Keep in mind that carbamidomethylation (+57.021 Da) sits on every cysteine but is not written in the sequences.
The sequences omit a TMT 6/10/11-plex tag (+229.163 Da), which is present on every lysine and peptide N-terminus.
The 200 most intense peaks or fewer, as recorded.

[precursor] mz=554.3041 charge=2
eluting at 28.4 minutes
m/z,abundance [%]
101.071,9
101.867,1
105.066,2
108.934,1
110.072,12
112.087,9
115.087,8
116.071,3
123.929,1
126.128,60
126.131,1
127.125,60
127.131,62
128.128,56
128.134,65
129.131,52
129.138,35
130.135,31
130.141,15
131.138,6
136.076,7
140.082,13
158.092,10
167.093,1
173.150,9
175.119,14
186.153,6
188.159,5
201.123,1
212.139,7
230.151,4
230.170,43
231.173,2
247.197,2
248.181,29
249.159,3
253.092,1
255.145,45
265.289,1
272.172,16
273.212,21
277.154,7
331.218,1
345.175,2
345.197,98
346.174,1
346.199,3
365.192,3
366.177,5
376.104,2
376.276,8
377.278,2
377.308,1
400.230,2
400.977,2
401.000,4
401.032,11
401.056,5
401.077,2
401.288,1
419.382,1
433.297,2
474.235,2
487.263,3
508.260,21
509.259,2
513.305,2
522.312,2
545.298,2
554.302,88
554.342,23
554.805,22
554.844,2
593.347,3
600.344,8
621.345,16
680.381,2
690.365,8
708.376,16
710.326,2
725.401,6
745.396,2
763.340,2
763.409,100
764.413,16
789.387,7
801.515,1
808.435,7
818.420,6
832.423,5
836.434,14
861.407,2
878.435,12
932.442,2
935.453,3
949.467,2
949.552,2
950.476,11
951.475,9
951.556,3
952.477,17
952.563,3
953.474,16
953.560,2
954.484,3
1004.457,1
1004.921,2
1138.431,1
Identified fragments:
imm. Q 101.071
imm. R-NH3 112.087
reporter ion 126.128
reporter ion 126.131
reporter ion 127.125
reporter ion 127.131
reporter ion 128.128
reporter ion 128.134
reporter ion 129.131
reporter ion 129.138
reporter ion 130.135
reporter ion 130.141
reporter ion 131.138
imm. Y 136.076
y1-NH3 158.092
y1 175.119
int. LS 201.123
cleaved tag 230.170
cleaved tag isotope 231.173
int. YL-CO 249.159
y2-NH3 255.145
y2 272.172
int. YL 277.154
b1 345.197
b1 isotope 346.199
y3 400.230
y4 487.263
b2 508.260
b2 isotope 509.259
prec-H2O++ 545.298
prec++ 554.302
prec++ isotope 554.805
a3 593.347
y5 600.344
b3 621.345
a4 680.381
b4-H2O 690.365
b4 708.376
y6-H2O 745.396
y6 763.409
y6 isotope 764.413
a5 808.435
b5-H2O 818.420
b5 836.434
Sequence: N(deam)YLSQPR
Reliability: firm, 99%
Not ruled out: none close
Molecular formula: C46[13C]4H79N12[15N]O15; Share of listed intensity explained: 76%; Bond coverage: 6 of 6; From protein: V-type proton ATPase subunit B, brain isoform (Atp6v1b2, P62815); Species: Rattus norvegicus; Neutral mass: 1106.594 Da; Order taken from the database: none

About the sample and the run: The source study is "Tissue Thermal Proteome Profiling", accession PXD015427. The sample was taken from Rattus norvegicus. Cleaved with trypsin. Instrument: Q Exactive, HCD.